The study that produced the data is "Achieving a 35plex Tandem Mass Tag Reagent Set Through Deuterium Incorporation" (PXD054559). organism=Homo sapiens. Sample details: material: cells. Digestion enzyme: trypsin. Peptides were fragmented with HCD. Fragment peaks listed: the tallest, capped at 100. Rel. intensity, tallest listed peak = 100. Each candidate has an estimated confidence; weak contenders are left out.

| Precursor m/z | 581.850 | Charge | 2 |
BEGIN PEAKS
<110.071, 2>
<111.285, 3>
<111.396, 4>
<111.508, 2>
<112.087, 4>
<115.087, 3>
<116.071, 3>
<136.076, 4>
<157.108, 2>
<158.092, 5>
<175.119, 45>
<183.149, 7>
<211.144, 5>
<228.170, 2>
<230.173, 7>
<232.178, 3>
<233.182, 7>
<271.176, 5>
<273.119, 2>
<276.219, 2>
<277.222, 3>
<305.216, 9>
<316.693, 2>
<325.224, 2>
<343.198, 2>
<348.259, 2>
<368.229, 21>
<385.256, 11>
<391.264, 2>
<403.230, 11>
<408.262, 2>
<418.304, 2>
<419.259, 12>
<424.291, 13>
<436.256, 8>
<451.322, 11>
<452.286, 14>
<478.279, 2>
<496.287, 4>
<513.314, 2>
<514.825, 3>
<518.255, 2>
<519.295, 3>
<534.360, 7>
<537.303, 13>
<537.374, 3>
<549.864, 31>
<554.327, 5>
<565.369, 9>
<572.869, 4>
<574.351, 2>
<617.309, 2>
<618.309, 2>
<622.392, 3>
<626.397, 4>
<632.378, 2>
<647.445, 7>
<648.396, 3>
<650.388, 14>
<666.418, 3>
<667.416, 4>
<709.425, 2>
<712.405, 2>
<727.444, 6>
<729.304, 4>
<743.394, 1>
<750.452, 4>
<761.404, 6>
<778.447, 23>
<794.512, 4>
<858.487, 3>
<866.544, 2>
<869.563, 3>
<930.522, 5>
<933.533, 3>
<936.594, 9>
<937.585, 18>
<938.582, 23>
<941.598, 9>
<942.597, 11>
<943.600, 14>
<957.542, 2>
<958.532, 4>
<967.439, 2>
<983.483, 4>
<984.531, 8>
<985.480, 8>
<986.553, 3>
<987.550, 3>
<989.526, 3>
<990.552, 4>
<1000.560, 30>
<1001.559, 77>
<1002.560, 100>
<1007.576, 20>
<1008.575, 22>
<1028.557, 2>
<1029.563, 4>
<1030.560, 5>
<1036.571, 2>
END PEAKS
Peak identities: y1 = 175.119 | y3 = 385.256 | y4 = 513.314 | y5 = 626.397 | y6 = 727.444 | b1 = 436.256 | b2 = 537.303 | b3 = 650.388 | b4 = 778.447 | y1-18 = 157.108 | y1-17 = 158.092 | y2-17 = 271.176 | y3-17 = 368.229 | y4-17 = 496.287 | b2-18 = 519.295 | b3-18 = 632.378 | a1 = 408.262 | a3 = 622.392 | a4 = 750.452 | TLQ internal = 343.198 | LQPL internal = 452.286 | imm R-17 = 112.087 | intact tag = 305.216
Assignment: (+304.21)-MTLQPLR 98%
PTMs: a TMTpro tag on the N-terminus
Chemical formula: C45[13C]7H92N12[15N]2O13S
Calculated monoisotopic mass: 1161.6865 Da
Cleavages seen: 5 of 6
Protein match: Extracellular matrix organizing protein FRAS1 (FRAS1, Q86XX4)
Protein positions: 1961-1967
Species: Homo sapiens
Precursor neutral mass: 1161.685 Da
Order taken from the database: P5-L6